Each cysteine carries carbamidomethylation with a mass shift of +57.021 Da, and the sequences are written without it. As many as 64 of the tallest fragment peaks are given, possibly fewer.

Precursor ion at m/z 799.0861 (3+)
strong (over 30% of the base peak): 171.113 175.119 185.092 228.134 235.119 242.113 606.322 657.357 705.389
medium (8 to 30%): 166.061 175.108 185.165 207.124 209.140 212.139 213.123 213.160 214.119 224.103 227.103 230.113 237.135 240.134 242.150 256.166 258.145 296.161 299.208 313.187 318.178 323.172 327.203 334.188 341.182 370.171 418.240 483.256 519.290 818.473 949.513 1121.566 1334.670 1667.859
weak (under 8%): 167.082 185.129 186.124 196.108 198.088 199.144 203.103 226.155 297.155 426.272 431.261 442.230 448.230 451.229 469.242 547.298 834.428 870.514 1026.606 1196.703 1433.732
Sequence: VGTTGAIQPHVNVGDMIVSTGSVR
Chance of being right: 0.99
Other candidates: -
Modifications: none | Calculated mass: 2394.2325 Da | Intensity explained: 44% | Backbone bonds with an ion: 12 of 23 | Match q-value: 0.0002 | Order not shown by the fragments: V1-T3, T4-Q8, P9-H10, N12-V13, G14-D15, G21-V23
Labelled peaks:
175.119  y1
230.113  internal TGA
240.134  b3-H2O
242.150  internal GAI
258.145  b3
313.187  internal AIQ
334.188  internal PHV
341.182  b4-H2O
418.240  y4
448.230  internal PHVN
469.242  b6-H2O
519.290  y5
547.298  internal PHVNV
606.322  y6
657.357  b14-H2O 2+
705.389  y7
818.473  y8
834.428  y16 2+
949.513  y9
1121.566  y11
1334.670  y13
1433.732  y14
1667.859  y16

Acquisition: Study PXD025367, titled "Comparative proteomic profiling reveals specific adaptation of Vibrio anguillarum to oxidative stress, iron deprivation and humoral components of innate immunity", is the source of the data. The sample was taken from Vibrio anguillarum. Protein digestion was performed with trypsin. Mass spectrometer: Q Exactive. Fragmentation method: HCD.